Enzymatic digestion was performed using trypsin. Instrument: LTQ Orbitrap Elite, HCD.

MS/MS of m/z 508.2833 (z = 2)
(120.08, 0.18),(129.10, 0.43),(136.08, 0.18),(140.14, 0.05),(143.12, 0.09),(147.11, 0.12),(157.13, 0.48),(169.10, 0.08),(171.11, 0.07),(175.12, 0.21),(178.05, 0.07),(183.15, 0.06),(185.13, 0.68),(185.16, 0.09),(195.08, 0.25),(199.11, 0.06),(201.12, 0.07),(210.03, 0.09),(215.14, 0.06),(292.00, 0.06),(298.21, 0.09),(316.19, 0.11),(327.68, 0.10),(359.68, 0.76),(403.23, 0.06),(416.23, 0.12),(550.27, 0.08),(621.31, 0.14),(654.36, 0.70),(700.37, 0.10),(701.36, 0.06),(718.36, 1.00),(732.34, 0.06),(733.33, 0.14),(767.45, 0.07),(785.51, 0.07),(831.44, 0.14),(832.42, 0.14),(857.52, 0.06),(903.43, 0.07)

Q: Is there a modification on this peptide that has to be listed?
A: Yes, the peptide has oxidation on M6.

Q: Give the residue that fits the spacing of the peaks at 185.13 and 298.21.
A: The two peaks differ by 113.08; this matches leucine or isoleucine (L/I), residue mass 113.08.

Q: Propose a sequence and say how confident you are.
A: ALLPAM(+15.99)VER
Certainty: 0.99

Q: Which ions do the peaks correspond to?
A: 718.36 [y6] | 359.68 [y6++] | 654.36 [y6-CH4SO] | 185.13 [b2] | 157.13 [a2] | 175.12 [y1] | 831.44 [y7] | 621.31 [y5] | 416.23 [y7++] | 327.68 [y6-CH4SO++] | 298.21 [b3] | 550.27 [y4] | 169.10 [internal PA]

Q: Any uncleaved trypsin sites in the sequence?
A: Zero.

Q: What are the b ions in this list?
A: b2 and b3.